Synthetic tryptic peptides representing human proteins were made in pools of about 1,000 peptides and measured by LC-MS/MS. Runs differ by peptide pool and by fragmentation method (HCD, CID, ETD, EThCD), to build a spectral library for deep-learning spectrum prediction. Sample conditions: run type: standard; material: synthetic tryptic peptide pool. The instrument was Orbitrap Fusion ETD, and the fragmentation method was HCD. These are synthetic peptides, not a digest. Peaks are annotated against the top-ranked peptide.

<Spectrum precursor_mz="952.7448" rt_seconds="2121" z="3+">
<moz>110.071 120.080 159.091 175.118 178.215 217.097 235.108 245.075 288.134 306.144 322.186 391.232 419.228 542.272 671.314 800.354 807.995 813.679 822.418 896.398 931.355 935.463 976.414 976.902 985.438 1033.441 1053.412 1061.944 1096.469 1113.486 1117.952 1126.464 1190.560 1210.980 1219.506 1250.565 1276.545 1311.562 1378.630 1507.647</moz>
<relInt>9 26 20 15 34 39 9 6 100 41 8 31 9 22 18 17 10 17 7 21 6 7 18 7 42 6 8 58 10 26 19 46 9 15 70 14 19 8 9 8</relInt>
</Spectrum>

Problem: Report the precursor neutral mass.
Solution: 2855.213 Da, where the mass equals 3 times (m/z − 1.00728).

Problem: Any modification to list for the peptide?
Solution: Yes, specifically carbamidomethylation on C9.

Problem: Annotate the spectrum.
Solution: 110.071 (Imm-H) | 120.080 (Imm-F) | 159.091 (Imm-W) | 175.118 (y1) | 217.097 (b2-H2O) | 235.108 (b2) | 288.134 (b3-H2O) | 306.144 (b3) | 322.186 (y2) | 391.232 (a4) | 419.228 (b4) | 542.272 (y4) | 671.314 (y5) | 800.354 (y6) | 896.398 (y14^2) | 976.414 (y15^2) | 976.902 (y15^2 iso1) | 985.438 (y8) | 1033.441 (y16^2) | 1061.944 (y17^2) | 1096.469 (y9-NH3) | 1113.486 (y9) | 1117.952 (y18-NH3^2) | 1126.464 (y18^2) | 1210.980 (y19-NH3^2) | 1219.506 (y19^2) | 1250.565 (y10) | 1311.562 (y21^2) | 1378.630 (y11) | 1507.647 (y12)

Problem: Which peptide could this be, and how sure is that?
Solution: FSAIWEGNC[Carbamidomethyl]HFEQHQGQEEGYFR
Match confidence: 99%
Close rivals: none close

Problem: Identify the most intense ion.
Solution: The ion b3-H2O gives the peak at m/z 288.134; it corresponds to the first 3 residues (FSA), charge 1+ after loss of water.